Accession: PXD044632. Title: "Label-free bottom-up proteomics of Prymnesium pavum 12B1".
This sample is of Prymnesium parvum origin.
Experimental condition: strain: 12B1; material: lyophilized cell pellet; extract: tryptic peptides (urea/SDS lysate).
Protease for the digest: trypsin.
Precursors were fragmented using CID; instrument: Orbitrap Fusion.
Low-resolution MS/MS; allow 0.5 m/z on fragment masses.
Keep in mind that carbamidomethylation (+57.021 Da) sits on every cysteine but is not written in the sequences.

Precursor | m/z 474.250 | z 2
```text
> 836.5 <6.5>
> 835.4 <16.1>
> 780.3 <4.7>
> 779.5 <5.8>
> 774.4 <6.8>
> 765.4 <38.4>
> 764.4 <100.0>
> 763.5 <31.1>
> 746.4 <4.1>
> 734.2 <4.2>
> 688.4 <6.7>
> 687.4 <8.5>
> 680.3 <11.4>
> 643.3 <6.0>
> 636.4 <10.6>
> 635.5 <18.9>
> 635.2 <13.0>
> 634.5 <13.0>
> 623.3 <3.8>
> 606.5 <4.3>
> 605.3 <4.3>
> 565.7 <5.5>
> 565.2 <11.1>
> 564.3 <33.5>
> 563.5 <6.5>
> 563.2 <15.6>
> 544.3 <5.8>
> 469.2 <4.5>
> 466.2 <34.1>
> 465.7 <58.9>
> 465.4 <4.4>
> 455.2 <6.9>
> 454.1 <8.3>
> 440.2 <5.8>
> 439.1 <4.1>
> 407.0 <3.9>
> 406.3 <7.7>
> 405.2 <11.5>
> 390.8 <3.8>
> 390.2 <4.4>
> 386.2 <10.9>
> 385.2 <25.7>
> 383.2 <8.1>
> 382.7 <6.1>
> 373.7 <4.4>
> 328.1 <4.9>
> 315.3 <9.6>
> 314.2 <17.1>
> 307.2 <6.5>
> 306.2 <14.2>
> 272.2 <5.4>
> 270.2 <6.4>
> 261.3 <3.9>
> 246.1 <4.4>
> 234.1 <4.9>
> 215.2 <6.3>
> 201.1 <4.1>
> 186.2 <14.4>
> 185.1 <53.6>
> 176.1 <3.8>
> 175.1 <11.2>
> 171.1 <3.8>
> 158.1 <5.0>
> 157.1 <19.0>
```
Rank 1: IAEASAVMR
Confidence: 99%
Alternative assignments: none close
Modified residues: none | Elemental formula: C39H70N12O13S | Matched intensity: 31% | Bond coverage: 6 of 8 | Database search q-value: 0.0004 | Taxon: Prymnesium parvum | Measured neutral mass: 946.485 Da | Residues whose order the peaks leave open: I1-A2, S5-A6
Peak labels:
y1-H2O or a2: 157.1
y1: 175.1
b2: 185.1
y2: 306.2
b3: 314.2
b4: 385.2
y3: 405.2
precursor-NH3^2: 466.2
y5: 563.2
y6: 634.5
y7-NH3: 746.4
y7: 763.5